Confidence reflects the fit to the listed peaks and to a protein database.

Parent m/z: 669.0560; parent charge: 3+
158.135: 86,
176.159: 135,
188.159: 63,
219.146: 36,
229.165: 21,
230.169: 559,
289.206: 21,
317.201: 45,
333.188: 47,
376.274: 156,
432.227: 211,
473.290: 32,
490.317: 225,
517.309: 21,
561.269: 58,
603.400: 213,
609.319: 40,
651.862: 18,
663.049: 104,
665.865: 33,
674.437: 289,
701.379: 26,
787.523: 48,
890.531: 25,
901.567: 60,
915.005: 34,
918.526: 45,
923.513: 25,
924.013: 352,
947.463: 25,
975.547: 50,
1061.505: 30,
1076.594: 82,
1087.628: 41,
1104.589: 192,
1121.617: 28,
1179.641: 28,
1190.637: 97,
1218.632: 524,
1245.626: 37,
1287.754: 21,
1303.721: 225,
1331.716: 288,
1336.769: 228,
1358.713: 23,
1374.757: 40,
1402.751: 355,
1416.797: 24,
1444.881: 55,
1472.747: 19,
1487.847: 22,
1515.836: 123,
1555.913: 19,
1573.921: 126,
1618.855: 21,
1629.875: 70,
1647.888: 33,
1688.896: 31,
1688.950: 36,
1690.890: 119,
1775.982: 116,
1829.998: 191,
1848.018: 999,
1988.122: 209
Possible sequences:
1) [TMT6plex]-SDEK[TMT6plex]GENIALNK[TMT6plex] (prob. 99%)
Mods: a TMT 6/10/11-plex tag on the N-terminus, a TMT 6/10/11-plex tag on K4 and a TMT 6/10/11-plex tag on K12 | Matched intensity: 59% | Cleavages seen: 11 of 11 | Protein: Uncharacterized protein (NEMVEDRAFT_v1g241950, A7S0B2)
Peak assignments: 230.169 tag ion, 289.206 a1, 317.201 b1, 376.274 y1, 432.227 b2, 473.290 y2-17, 490.317 y2, 561.269 b3, 603.400 y3, 663.049 prec-18^3+, 674.437 y4, 787.523 y5, 890.531 a4, 901.567 y6, 918.526 b4, 975.547 b5, 1076.594 a6, 1087.628 y8, 1104.589 b6, 1190.637 a7, 1218.632 b7, 1303.721 a8, 1331.716 b8, 1374.757 a9, 1402.751 b9, 1444.881 y9, 1487.847 a10, 1515.836 b10, 1555.913 y10-18, 1573.921 y10, 1629.875 b11, 1688.950 y11

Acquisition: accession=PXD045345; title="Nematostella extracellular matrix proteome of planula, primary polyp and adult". organism=Nematostella vectensis. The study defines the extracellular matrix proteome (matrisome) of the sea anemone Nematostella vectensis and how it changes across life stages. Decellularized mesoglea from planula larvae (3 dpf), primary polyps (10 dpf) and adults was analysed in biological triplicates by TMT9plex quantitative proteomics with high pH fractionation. Digestion was done with trypsin. Instrument | Q Exactive.